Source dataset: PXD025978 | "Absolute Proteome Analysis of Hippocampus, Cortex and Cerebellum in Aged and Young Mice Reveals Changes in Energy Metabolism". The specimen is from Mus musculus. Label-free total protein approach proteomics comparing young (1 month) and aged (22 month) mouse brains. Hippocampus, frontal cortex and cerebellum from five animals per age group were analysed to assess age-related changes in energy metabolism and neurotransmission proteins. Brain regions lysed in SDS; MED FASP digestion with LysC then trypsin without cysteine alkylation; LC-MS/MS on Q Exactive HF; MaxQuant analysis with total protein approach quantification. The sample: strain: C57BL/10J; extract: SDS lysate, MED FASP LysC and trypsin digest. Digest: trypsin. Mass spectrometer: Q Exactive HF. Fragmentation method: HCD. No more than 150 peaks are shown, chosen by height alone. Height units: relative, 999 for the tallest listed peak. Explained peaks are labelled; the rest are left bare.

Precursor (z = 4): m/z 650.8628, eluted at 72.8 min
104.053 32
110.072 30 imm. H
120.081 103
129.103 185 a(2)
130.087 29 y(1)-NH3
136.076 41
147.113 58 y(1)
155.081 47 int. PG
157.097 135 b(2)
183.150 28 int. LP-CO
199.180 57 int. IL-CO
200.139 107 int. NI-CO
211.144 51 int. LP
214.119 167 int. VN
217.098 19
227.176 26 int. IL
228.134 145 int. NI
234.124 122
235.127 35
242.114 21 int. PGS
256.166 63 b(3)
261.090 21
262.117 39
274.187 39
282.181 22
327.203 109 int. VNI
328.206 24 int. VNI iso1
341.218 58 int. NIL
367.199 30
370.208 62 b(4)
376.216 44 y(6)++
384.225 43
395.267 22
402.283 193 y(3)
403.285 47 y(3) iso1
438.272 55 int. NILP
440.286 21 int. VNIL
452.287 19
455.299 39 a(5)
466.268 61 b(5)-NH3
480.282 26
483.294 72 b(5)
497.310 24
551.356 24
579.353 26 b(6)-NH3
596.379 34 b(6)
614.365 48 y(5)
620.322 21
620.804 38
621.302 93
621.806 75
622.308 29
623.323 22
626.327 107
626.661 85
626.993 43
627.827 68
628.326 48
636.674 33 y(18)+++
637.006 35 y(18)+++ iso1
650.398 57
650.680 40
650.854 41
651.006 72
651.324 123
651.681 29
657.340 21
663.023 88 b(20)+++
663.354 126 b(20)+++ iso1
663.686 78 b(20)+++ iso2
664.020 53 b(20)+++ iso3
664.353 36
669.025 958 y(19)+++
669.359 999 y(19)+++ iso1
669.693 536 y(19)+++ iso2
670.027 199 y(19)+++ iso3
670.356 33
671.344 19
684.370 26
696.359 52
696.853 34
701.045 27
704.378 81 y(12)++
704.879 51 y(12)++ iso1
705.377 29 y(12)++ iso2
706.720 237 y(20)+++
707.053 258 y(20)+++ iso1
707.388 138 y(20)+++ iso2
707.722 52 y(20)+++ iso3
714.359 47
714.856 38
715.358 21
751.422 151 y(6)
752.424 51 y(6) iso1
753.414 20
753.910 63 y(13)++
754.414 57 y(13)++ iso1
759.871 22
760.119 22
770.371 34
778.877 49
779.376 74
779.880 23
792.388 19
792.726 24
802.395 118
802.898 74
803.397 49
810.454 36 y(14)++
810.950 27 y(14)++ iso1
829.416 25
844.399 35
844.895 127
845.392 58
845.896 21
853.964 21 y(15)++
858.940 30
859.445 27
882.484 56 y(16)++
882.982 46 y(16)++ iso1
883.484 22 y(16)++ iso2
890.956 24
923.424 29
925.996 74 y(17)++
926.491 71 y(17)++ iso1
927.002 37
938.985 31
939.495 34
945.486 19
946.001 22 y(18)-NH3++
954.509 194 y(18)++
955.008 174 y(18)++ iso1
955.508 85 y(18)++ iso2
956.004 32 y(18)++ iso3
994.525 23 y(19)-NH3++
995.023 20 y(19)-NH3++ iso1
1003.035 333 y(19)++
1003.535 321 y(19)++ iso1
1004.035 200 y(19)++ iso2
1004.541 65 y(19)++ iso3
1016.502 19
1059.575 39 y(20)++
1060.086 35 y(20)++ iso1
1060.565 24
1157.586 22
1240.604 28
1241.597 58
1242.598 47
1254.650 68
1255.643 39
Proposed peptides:
1. GVVNILPGSGSLVGQRLSDHPDVRK, 0.99
Chemical formula: C112H190N36O35
Matched intensity: 71%
Bonds covered: 16 of 24
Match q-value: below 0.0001
Taxon: Mus musculus
Precursor neutral mass: 2599.422 Da
Residues the ladder does not order: G1-V2, G14-D19, P21-D22, V23-R24